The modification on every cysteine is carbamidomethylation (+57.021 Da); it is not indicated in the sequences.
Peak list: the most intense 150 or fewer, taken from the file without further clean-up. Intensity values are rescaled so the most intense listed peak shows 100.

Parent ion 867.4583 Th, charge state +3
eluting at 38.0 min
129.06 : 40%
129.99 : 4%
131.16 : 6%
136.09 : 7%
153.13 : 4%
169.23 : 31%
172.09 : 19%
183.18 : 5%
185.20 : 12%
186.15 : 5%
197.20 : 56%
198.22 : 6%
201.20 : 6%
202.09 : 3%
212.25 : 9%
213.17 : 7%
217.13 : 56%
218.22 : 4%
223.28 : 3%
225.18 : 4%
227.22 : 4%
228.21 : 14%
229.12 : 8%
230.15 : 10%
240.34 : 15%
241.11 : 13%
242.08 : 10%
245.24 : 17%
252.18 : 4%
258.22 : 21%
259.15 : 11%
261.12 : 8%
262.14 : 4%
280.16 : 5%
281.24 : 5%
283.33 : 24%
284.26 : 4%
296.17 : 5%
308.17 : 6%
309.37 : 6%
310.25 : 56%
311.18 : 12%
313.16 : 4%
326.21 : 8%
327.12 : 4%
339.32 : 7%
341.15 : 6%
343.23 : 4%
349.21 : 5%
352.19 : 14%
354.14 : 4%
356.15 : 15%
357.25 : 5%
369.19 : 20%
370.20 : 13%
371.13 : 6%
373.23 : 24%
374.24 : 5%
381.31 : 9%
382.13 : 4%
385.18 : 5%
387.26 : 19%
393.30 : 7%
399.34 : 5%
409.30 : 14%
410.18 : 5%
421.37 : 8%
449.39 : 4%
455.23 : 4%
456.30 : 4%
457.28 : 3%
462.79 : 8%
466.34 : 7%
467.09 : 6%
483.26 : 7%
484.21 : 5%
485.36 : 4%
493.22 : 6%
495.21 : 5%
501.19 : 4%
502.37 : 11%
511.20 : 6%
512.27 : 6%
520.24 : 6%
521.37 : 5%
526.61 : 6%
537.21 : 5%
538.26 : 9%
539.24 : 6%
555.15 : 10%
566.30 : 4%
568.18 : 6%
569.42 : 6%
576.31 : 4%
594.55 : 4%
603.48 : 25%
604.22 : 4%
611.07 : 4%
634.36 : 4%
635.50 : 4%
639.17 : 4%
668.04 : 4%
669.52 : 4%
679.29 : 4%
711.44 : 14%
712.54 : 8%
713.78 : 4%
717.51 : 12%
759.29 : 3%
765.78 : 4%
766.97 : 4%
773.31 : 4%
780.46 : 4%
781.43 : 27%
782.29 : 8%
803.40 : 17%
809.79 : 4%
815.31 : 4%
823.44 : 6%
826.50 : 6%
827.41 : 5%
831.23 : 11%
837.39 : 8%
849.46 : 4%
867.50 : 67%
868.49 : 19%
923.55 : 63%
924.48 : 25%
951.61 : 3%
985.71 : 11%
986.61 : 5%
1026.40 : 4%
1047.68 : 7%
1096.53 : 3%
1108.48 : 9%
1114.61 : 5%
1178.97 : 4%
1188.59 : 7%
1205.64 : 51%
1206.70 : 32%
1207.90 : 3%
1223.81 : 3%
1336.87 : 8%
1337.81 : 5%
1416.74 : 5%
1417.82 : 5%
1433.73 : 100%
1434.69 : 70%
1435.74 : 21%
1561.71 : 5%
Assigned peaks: y3 +PPR 369.19, y3++ 185.20, y4 +N 483.26, y7 +NTQ 826.50, y8 +P 923.55, y10 +GK 1108.48, y11 +P 1205.64, y11++ 603.48, y13 +PM 1433.73, y13++ 717.51, y14++ +K 781.43, y15++ +V 831.23, y18++ +PVI 985.71, y20++ +EE 1114.61, b2 +ML 245.24, b3 +Q 373.23, b4 +E 502.37, y3-NH3 352.19, b3-NH3 356.15, a2 217.13, b3-NH3 13C 357.25, b3 13C 374.24, y8 13C 924.48, y11 13C 1206.70, y13 13C 1434.69
Shortlist:
1. MLQEEPVIVKPMPGKPNTQNPPR [near certain, 99%]
Chemical formula: C114H190N32O33S2
Theoretical neutral mass: 2599.3614 Da
Error: -3.2 ppm
Explained intensity: 38%
Cleavages seen: 13 of 22
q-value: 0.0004
Protein match: Transport and Golgi organization protein 1 homolog (MIA3, Q5JRA6)
Measured neutral mass: 2599.353 Da

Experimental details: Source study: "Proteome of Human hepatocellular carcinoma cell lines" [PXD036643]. Sampled organism(s): Homo sapiens. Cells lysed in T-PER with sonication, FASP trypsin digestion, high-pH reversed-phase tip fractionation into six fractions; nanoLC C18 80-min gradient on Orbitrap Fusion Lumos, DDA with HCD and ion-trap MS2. Recorded for this sample: run type: fraction series; strain: HCCLM3; material: cultured cells; health: hepatocellular carcinoma; medium: DMEM with 10% fetal bovine serum; extract: whole-cell lysate tryptic peptides, high-pH reversed-phase fractionated; fraction: 5. Proteins were cut into peptides with trypsin. Fragmentation method: HCD. MS2 resolution: low (0.5 m/z tolerance).